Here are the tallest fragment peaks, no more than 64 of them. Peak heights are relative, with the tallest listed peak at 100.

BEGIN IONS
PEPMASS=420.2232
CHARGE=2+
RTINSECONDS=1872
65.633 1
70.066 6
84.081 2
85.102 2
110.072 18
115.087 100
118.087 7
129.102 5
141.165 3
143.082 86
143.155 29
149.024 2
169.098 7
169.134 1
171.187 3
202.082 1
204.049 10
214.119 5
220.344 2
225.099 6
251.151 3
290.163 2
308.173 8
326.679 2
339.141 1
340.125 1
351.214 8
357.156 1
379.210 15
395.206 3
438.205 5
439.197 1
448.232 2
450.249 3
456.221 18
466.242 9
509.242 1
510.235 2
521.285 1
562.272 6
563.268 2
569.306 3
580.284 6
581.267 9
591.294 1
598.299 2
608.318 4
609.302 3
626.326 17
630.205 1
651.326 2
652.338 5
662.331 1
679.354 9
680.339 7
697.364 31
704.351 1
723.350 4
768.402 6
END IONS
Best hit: AAAGLHSNV, probability 0.99
Modified residues: none; Monoisotopic mass: 838.4297 Da; Explained intensity: 70%; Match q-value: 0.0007; Neutral mass: 838.432 Da
Annotation: 110.072 -> immonium H, 115.087 -> a2+, 118.087 -> y1+, 143.082 -> b2+, 202.082 -> int(SN), 214.119 -> b3+, 225.099 -> int(HS), 251.151 -> int(LH), 308.173 -> int(GLH), 339.141 -> int(HSN), 379.210 -> int(AGLH), 395.206 -> int(GLHS), 439.197 -> y4-NH3+, 456.221 -> y4+, 521.285 -> b6+, 569.306 -> y5+, 608.318 -> b7+, 609.302 -> y6-NH3+, 626.326 -> y6+, 679.354 -> y7-H2O+, 680.339 -> y7-NH3+, 697.364 -> y7+, 704.351 -> b8-H2O+, 768.402 -> y8+

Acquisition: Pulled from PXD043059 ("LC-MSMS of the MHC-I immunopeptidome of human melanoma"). The sample analysed here came from Homo sapiens. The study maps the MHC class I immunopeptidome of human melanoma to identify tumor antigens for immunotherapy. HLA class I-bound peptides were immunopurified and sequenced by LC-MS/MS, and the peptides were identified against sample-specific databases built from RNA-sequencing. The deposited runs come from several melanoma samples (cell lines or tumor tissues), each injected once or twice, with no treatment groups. Experimental condition: extract: MHC class I immunoprecipitated peptides. The peptides were not produced by a protease digestion step. MS/MS acquired on orbitrap.